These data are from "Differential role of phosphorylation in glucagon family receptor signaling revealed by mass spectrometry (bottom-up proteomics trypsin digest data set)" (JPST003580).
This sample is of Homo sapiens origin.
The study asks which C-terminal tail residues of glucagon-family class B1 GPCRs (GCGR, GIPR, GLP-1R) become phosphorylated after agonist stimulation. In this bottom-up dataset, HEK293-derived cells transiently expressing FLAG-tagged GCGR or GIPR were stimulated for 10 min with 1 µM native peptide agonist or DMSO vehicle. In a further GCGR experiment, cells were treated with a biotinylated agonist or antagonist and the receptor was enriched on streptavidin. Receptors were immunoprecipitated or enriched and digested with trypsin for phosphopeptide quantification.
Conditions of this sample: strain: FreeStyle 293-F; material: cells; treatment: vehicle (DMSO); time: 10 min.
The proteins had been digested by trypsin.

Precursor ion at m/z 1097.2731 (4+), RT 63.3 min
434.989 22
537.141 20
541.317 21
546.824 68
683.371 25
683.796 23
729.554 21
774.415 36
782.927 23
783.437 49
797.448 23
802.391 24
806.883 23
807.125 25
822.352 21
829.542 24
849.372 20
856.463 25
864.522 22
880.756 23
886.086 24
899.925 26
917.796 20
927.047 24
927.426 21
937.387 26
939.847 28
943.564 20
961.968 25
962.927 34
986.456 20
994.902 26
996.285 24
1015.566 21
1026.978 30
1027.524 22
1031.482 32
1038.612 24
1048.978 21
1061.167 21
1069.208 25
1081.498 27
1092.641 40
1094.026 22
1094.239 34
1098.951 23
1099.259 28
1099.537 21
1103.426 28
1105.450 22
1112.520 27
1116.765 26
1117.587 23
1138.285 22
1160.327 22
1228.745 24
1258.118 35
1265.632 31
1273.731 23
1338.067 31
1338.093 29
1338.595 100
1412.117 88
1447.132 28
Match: NTKPPLSQLLIC[Carbamidomethyl]QAFPAVAQC[Carbamidomethyl]TLHTDDNATM[Oxidation]QNGGEC[Carbamidomethyl]LR - 0.60 or other - 0.40
Precursor neutral mass: 4385.063 Da
Peak assignments:
y12++: 683.796
y24++: 1338.093
y26++ +AF: 1447.132
b10: 1092.641
b10++: 546.824
b12++ +IC[Carbamidomethyl]: 683.371
b14++ +QA: 782.927
b15++ +F: 856.463
b29+++: 1069.208
b14-NH3++: 774.415